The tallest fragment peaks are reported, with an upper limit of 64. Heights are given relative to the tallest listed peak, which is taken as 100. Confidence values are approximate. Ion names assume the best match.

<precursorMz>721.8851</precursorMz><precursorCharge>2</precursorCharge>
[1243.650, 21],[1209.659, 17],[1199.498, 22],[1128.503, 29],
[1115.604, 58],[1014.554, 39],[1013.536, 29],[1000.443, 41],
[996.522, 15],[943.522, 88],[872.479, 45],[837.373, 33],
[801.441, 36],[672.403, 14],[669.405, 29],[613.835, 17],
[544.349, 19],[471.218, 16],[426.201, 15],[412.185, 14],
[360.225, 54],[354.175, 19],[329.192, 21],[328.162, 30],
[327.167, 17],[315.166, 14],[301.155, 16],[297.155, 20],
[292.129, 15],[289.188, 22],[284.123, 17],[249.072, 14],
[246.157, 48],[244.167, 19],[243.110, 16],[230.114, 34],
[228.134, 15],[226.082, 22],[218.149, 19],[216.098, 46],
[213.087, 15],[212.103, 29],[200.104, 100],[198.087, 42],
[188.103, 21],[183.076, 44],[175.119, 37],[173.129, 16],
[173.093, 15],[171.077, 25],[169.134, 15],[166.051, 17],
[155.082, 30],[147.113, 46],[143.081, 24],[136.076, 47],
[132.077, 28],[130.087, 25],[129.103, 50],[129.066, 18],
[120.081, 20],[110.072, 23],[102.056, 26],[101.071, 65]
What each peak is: {"Imm-Q": 101.07, "Imm-E": 102.06, "y1-H2O": 129.10, "y1-NH3": 130.09, "y1": 147.11, "b2-NH3": 183.08, "b2": 200.10, "y2": 218.15, "y3": 289.19, "internal TAAA": 315.17, "b3": 328.16, "y4": 360.23, "b4-NH3": 412.19, "y6": 544.35, "y7": 672.40, "y8": 801.44, "y9": 872.48, "y10": 943.52, "y11": 1014.55, "y12": 1115.60, "y13": 1243.65}
Best match: AQQTAAAEQAIAAAK
Confidence in the match: 99%
Chemical formula: C60H103N19O22
Precursor mass error: +2.2 ppm
Share of listed intensity explained: 45%
Cleavages seen: 12 of 14
Stretches of unproven order: A1-Q2, A10-I11

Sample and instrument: Apparently 1 µg total protein injected on a Q Exactive with a 12 cm column at room temperature; acetic acid may have been used in extraction. The proteins underwent trypsin digestion. Fragmentation technique: HCD.